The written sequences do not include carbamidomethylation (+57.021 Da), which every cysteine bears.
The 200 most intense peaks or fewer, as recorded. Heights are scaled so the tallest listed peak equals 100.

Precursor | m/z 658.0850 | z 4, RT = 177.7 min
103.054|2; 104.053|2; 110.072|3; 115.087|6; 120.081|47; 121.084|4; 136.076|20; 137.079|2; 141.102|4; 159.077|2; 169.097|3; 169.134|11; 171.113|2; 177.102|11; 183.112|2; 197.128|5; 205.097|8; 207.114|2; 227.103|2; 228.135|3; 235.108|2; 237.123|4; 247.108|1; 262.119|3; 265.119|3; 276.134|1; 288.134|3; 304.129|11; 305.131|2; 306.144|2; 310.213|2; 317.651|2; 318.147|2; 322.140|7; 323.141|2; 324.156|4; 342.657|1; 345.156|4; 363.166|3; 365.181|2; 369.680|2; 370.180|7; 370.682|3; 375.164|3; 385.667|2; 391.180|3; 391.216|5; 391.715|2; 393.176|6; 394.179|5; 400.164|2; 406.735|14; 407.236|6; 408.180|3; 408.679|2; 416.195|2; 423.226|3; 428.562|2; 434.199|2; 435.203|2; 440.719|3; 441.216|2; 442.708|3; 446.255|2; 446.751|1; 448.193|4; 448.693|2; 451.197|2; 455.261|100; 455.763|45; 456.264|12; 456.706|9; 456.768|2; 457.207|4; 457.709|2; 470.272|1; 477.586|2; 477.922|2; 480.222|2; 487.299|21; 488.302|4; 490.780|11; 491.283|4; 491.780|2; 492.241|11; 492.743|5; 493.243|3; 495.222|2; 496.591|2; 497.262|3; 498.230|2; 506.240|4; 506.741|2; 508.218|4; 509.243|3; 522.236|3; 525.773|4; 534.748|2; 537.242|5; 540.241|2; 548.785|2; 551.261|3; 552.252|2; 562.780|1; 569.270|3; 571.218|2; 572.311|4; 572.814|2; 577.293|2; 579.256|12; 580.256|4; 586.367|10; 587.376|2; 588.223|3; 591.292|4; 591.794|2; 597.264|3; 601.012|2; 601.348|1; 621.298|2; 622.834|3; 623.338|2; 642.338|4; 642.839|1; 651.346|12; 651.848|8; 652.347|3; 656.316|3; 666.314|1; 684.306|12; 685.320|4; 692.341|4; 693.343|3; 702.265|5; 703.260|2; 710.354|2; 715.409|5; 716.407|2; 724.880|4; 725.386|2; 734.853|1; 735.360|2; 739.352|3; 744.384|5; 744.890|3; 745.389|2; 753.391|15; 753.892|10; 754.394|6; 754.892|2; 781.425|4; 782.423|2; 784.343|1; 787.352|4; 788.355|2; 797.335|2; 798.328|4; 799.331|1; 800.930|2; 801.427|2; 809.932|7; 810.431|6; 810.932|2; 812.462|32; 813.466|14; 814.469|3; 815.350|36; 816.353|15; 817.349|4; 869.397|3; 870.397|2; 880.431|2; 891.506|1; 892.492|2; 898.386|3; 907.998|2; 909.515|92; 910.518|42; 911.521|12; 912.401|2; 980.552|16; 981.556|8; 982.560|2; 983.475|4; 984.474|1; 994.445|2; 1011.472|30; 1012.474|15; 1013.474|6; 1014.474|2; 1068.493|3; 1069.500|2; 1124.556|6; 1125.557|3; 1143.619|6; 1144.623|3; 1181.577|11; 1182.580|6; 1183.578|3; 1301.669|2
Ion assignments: 487.299 is y4; 586.367 is y5 +V; 715.409 is y6 +E; 812.462 is y7 +P; 406.735 is y7^2+; 909.515 is y8 +P; 455.261 is y8^2+; 980.552 is y9 +A; 490.780 is y9^2+; 1143.619 is y10 +Y; 572.311 is y10^2+; 622.834 is y11^2+ +T; 651.346 is y12^2+ +G; 724.880 is y13^2+ +F; 753.391 is y14^2+ +G; 809.932 is y15^2+ +L; 907.998 is y17^2+ +PV; 228.135 is b2 +LN; 537.242 is b5 +DGH; 684.306 is b6 +F; 342.657 is b6^2+; 815.350 is b7 +M; 408.180 is b7^2+; 912.401 is b8 +P; 456.706 is b8^2+; 1011.472 is b9 +V; 506.240 is b9^2+; 1124.556 is b10 +L; 562.780 is b10^2+; 1181.577 is b11 +G; 591.292 is b11^2+; 470.272 is y4-17; 891.506 is y8-18; 892.492 is y8-17; 446.255 is y8-18^2+; 446.751 is y8-17^2+; 642.338 is y12-18^2+; 744.384 is y14-18^2+; 800.930 is y15-18^2+; 797.335 is b7-18; 798.328 is b7-17; 448.193 is b8-17^2+; 994.445 is b9-17; 656.316 is b12-17^2+; 734.853 is b14-18^2+; 509.243 is a5; 787.352 is a7; 983.475 is a9; 141.102 is int AP-28; 159.077 is int GT; 169.097 is int AP; 169.134 is int PV-28; 171.113 is int LG; 177.102 is int GF-28; 197.128 is int PV; 205.097 is int GF; 207.114 is int YA-28; 227.103 is int PE; 235.108 is int YA; 237.123 is int TY-28; 247.108 is int TY-18; 262.119 is int GFG; 265.119 is int TY; 288.134 is int FGT-18; 304.129 is int GTY-18; 306.144 is int FGT; 310.213 is int PVL; 322.140 is int GTY; 324.156 is int PPE; 363.166 is int GFGT; 393.176 is int GTYA; 423.226 is int PPEV; 104.053 is imm(M); 110.072 is imm(H); 120.081 is imm(F); 136.076 is imm(Y); 121.084 is imm(F) iso1; 137.079 is imm(Y) iso1; 305.131 is int GTY-18 iso1; 323.141 is int GTY iso1; 407.236 is y7^2+ iso1; 408.679 is b7^2+ iso1; 448.693 is b8-17^2+ iso1; 455.763 is y8^2+ iso1; 456.264 is y8^2+ iso2; 456.768 is y8^2+ iso3; 457.207 is b8^2+ iso1; 457.709 is b8^2+ iso2; 488.302 is y4 iso1; 491.283 is y9^2+ iso1; 491.780 is y9^2+ iso2; 506.741 is b9^2+ iso1; 572.814 is y10^2+ iso1; 587.376 is y5 iso1; 591.794 is b11^2+ iso1; 623.338 is y11^2+ iso1; 642.839 is y12-18^2+ iso1; 651.848 is y12^2+ iso1; 652.347 is y12^2+ iso2; 716.407 is y6 iso1; 725.386 is y13^2+ iso1; 735.360 is b14-18^2+ iso1; 744.890 is y14-18^2+ iso1; 745.389 is y14-18^2+ iso2; 753.892 is y14^2+ iso1; 754.394 is y14^2+ iso2; 754.892 is y14^2+ iso3; 788.355 is a7 iso1; 799.331 is b7-17 iso1; 801.427 is y15-18^2+ iso1; 810.431 is y15^2+ iso1; 810.932 is y15^2+ iso2; 813.466 is y7 iso1; 814.469 is y7 iso2; 816.353 is b7 iso1; 910.518 is y8 iso1; 911.521 is y8 iso2; 981.556 is y9 iso1; 982.560 is y9 iso2; 984.474 is a9 iso1; 1012.474 is b9 iso1; 1013.474 is b9 iso2; 1014.474 is b9 iso3; 1125.557 is b10 iso1; 1144.623 is y10 iso1; 1182.580 is b11 iso1; 1183.578 is b11 iso2
Assignment: LNDGHFMPVLGFGTYAPPEVPRSK (prob. 99%)
Chemical formula: C121H181N31O33S
Theoretical neutral mass: 2628.3159 Da
Error: -1.9 ppm
Bonds covered: 17 of 23
Source protein: Aldo-keto reductase family 1 member C3 (AKR1C3, P42330)
Taxon: Homo sapiens
Neutral mass: 2628.311 Da
Stretches of unproven order: L1-N2, D3-H5, P21-K24

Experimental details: The sample under study is from Homo sapiens. Conditions of this sample: method: Q Exactive, LC-MS/MS. Protein cleavage by trypsin. Spectra were acquired by HCD fragmentation.